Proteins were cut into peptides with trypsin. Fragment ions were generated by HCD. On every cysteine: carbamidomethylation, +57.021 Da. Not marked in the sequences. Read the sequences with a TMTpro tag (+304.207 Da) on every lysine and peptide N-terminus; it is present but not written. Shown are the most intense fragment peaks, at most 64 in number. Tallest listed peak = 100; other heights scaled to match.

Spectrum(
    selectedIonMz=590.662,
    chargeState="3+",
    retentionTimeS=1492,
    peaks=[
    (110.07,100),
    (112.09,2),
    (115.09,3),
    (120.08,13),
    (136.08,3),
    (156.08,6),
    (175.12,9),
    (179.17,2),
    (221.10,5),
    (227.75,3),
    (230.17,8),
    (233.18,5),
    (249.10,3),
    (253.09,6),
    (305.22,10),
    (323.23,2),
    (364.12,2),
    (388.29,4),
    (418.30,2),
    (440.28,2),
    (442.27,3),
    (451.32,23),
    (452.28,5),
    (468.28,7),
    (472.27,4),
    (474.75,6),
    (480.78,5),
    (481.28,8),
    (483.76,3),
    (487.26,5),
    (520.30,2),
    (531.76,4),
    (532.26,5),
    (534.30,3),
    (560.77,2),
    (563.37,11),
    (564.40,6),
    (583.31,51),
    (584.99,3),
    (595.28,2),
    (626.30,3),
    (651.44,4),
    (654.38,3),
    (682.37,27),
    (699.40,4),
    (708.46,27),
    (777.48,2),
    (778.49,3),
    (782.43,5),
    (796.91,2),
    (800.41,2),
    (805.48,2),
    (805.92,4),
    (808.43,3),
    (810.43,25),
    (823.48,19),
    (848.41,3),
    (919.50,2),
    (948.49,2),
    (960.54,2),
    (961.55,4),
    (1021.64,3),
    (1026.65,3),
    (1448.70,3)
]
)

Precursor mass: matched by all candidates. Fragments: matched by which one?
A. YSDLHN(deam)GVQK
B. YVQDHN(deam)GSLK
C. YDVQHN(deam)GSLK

(C)

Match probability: 99%
Labelled peaks:
immonium H 110.07
b(2) 583.31
y(4) 708.46
b(3) 682.37
b(4) 810.43
y(1) 451.32
y(5) 823.48
cleaved tag 305.22
b(1) 468.28
y(2) 564.40
internal HN(deam) 253.09
y(6) 2+ 480.78
a(4) 782.43
y(3) 651.44
b(6) 2+ 531.76
immonium Y 136.08
prec-NH3 3+ 584.99
a(3) 654.38
y(6) 960.54
a(1) 440.28
y(5)-H2O 805.48